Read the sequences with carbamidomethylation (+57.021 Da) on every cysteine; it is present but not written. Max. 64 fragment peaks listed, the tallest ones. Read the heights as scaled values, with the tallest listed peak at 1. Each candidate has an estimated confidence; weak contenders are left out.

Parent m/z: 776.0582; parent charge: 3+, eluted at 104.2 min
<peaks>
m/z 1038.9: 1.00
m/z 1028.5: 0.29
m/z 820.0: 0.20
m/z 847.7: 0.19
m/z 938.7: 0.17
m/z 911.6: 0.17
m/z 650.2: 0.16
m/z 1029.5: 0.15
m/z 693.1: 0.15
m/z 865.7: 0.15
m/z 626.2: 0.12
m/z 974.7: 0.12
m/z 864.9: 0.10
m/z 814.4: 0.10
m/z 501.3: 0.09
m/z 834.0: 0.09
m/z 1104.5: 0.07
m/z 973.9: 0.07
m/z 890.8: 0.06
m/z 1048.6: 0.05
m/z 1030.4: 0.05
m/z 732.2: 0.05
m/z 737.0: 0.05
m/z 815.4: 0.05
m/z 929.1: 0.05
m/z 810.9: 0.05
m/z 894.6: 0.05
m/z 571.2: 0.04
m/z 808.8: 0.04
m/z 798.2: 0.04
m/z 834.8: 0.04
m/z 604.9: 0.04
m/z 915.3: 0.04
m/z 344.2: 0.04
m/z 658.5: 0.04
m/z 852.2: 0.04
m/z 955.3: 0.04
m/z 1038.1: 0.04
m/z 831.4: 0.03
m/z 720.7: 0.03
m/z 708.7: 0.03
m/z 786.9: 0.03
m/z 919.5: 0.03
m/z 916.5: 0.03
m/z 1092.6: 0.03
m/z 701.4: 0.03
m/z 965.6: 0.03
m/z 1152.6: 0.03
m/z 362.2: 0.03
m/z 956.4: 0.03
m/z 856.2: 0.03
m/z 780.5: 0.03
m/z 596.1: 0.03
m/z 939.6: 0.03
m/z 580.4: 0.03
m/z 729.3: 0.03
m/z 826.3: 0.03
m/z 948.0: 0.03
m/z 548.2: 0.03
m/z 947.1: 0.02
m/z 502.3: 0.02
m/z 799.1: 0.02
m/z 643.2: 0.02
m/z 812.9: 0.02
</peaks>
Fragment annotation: 911.6: y8 | 650.2: y12^2 | 814.4: b7 | 915.3: b8 +T | 1028.5: b9 +I | 864.9: b16^2 | 938.7: b17^2 +F | 626.2: b17^3 | 1038.9: b19^2 +AE | 693.1: b19^3 or y6-H2O | 815.4: b7+i | 1029.5: b9+i
Putative peptide: DEQERGVTIKSTAISLFAEMT 0.99
Formula: C99H164N26O36S; Matched intensity: 50%; Organism: Schizosaccharomyces pombe; Measured neutral mass: 2325.153 Da; Stretches of unproven order: D1-V7, K10-A13, I14-L16, A18-E19, M20-T21

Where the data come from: Organism: Schizosaccharomyces pombe OY26. Sample conditions: strain: oy26; material: whole cell lysate; extract: in-gel digest with AspN. Protease: Asp-N. Recorded with CID fragmentation (instrument: LTQ Orbitrap Elite). Fragment masses are of low resolution, good to about 0.5 m/z.